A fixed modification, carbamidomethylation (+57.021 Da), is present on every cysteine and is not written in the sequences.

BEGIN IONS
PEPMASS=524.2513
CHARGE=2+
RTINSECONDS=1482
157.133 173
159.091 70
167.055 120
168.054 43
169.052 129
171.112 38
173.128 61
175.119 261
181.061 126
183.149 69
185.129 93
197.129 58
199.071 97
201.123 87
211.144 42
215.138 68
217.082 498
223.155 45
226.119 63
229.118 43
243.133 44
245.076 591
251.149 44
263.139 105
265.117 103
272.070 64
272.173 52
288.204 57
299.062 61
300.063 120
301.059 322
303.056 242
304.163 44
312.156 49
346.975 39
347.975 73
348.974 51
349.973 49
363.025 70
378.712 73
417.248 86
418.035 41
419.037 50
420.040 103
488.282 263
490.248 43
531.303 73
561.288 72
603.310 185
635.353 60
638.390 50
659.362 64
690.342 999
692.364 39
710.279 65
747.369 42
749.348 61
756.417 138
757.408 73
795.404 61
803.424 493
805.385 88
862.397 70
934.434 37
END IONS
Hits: {"DEISDALER": "99%"}
Formula: C42H70N12O19 | Theoretical neutral mass: 1046.4880 Da | Mass error: +0.0 ppm | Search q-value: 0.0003 | Observed mass: 1046.488 Da
Fragment annotation:
* 175.119 = y1
* 304.163 = y2
* 417.248 = y3
* 488.282 = y4
* 603.310 = y5
* 690.342 = y6
* 803.424 = y7
* 245.076 = b2
* 217.082 = a2
* 157.133 = int(AL-CO)
* 173.128 = int(IS-CO)
* 185.129 = int(AL)
* 201.123 = int(IS)
* 215.138 = int(EI-CO)
* 243.133 = int(EI)

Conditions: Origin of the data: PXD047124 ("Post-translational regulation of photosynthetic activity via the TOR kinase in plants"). Sampled organism(s): Nicotiana benthamiana. Sample conditions: material: leaf; treatment: biotin labelling; time: 30 min; extract: streptavidin enrichment of biotinylated proteins. The enzyme used for digestion was trypsin. Instrument: Q Exactive (fragmentation by HCD).